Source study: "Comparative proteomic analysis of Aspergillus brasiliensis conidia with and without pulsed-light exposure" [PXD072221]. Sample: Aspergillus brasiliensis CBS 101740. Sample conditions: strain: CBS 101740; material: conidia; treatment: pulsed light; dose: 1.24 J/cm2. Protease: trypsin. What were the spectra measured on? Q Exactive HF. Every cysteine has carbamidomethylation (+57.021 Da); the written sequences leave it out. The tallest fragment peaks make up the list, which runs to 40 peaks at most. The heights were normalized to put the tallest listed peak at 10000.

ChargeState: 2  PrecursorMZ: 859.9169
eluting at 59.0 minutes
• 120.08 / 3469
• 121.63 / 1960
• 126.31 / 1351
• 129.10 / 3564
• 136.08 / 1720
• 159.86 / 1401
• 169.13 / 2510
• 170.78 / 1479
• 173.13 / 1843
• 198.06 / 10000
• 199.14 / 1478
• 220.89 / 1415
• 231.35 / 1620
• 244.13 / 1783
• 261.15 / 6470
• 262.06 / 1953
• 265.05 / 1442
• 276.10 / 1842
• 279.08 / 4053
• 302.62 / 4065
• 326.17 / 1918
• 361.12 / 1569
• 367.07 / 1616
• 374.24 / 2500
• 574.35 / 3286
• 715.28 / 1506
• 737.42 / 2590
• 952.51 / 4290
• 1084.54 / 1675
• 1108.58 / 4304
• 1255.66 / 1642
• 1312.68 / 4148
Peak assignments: 261.15 [y2 +NK] | 374.24 [y3 +I] | 574.35 [y5 +SL] | 737.42 [y6 +Y] | 952.51 [y8 +NT] | 1108.58 [y10 +GV] | 1255.66 [y11 +F] | 1312.68 [y12 +G] | 279.08 [b2 +MM[+15.9949]] | 129.10 [y1-18] | 244.13 [y2-17] | 120.08 [imm F] | 136.08 [imm Y]
Leading candidate: MM[+15.9949]QGFGVNTYSLINK (prob. 75%) / M[+15.9949]MQGFGVNTYSLINK (prob. 25%)
Organism: Aspergillus brasiliensis | Precursor neutral mass: 1717.819 Da